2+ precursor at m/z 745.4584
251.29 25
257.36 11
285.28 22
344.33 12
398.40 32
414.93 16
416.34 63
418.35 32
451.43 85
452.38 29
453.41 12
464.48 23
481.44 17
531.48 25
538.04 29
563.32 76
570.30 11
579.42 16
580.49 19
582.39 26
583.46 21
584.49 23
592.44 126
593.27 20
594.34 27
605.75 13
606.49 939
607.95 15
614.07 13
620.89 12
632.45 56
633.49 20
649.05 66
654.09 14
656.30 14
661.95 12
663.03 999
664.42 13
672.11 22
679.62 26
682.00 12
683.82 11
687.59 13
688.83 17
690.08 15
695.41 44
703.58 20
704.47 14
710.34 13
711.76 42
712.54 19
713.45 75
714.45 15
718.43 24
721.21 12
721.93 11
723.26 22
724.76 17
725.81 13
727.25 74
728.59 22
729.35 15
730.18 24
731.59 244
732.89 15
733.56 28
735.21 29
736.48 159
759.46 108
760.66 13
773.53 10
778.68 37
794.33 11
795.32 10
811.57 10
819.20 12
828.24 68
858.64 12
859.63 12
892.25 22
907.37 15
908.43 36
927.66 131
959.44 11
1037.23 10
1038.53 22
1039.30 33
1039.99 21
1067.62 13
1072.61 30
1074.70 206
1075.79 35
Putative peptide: (+304.21)-IITVPVFHLF, probability 0.99
From protein: Dual E2 ubiquitin-conjugating enzyme/E3 ubiquitin-protein ligase BIRC6 (BIRC6, Q9NR09)
Protein's organism: Homo sapiens
Neutral mass: 1488.902 Da
Stretches of unproven order: P5-V6
Marked peaks:
m/z 416.34: y3
m/z 418.35: b1
m/z 531.48: b2
m/z 563.32: y4
m/z 606.49: b8(2+)
m/z 632.45: b3
m/z 633.49: b3 isotope
m/z 663.03: b9(2+)
m/z 703.58: a4
m/z 713.45: b4-18
m/z 714.45: b4-18 isotope
m/z 731.59: b4
m/z 736.48: parent-18(2+)
m/z 759.46: y6
m/z 927.66: b6
m/z 1072.61: y9
m/z 1074.70: b7
m/z 1075.79: b7 isotope

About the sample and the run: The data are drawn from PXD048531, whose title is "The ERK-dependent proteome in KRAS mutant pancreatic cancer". The analysed material came from Homo sapiens. Conditions of this sample: material: cultured cells; health: pancreatic ductal adenocarcinoma (KRAS mutant); extract: total peptides (global proteome); multiplexed conditions: SCH772984 1 uM vs vehicle (DMSO), 1 h and 24 h; fraction: 16. Cleaved with trypsin. The mass spectrometer used was Orbitrap Fusion Lumos, with CID as the fragmentation method. The fragment scans are low resolution (about ±0.5 m/z).